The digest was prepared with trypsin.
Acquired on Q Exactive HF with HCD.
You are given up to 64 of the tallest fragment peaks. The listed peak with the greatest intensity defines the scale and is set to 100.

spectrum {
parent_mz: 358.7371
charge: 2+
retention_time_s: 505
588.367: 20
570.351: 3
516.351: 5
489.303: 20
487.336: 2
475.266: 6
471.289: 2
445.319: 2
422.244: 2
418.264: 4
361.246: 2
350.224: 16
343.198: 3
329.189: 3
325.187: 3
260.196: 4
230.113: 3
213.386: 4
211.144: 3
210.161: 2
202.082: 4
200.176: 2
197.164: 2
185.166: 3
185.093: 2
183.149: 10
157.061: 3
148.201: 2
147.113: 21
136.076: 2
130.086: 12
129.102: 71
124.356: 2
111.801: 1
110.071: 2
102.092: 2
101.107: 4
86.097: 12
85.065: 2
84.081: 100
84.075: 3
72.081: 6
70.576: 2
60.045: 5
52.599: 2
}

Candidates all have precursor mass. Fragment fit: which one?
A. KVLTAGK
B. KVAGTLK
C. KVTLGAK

B fits best.

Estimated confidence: 99%
Interpreted peaks: y1 = 147.11, y2 = 260.20, y3 = 361.25, y4 = 418.26, y5 = 489.30, y6 = 588.37, b6 = 570.35, y1-H2O = 129.10, y1-NH3 = 130.09, y5-H2O = 471.29, b2-H2O = 210.16, b2-NH3 = 211.14, a1 = 101.11, a2 = 200.18, p-NH3 2+ = 350.22, int. AGT = 230.11, int. AGTL = 343.20, imm V = 72.08, imm K-NH3 = 84.08, imm L/I = 86.10